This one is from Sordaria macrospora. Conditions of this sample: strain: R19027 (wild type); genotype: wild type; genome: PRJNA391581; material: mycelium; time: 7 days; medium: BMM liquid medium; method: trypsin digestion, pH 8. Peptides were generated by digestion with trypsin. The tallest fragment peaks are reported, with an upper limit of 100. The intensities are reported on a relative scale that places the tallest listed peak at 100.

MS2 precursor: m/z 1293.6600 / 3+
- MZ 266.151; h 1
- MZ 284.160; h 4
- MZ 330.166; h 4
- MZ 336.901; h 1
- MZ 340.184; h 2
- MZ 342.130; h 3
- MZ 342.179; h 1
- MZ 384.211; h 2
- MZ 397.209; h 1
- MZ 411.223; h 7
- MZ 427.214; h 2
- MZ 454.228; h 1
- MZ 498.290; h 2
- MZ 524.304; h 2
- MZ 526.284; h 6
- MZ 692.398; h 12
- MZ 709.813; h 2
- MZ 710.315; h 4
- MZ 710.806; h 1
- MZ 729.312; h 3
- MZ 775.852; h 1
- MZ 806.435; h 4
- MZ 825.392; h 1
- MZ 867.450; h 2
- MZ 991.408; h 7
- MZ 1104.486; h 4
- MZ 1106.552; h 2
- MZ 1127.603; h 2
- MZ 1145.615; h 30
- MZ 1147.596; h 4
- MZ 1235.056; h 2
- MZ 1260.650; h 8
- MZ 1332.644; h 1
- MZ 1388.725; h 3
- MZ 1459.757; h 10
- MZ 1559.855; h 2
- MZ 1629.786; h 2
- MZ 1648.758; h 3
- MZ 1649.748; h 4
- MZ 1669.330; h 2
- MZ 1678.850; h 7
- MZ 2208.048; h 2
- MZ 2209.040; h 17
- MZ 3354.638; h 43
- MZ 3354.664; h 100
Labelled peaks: y3 +YTK = 411.223 | y4 +I = 524.304 | y6 +PA = 692.398 | y7 +N = 806.435 | y10 +PEL = 1145.615 | y11 +D = 1260.650 | y12 +K = 1388.725 | y13 +A = 1459.757 | b3 +LES = 330.166 | b4 +P = 427.214 | b5 +V = 526.284 | b8 +PPF = 867.450 | b16 = 1629.786 | y10-18 = 1127.603 | b33-18(2+) = 1669.330 | a5 = 498.290 | SPV internal = 284.160 | PEL internal = 340.184 | DPE internal = 342.130 | PPF internal = 342.179 | PELN internal = 454.228
Peptide call: LESPVPPFGGTGDFDISSTGLVFVAKDPELNPAIYTK
Confidence: 90%
PTMs: none
Formula: C179H272N40O56
Calculated mass: 3877.9666 Da
Bonds covered: 13 of 36
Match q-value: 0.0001
Protein's organism: Sordaria macrospora
Stretches of unproven order: L1-S3, P6-F8, G9-I16, S17-V24, P28-L30, P32-A33, Y35-K37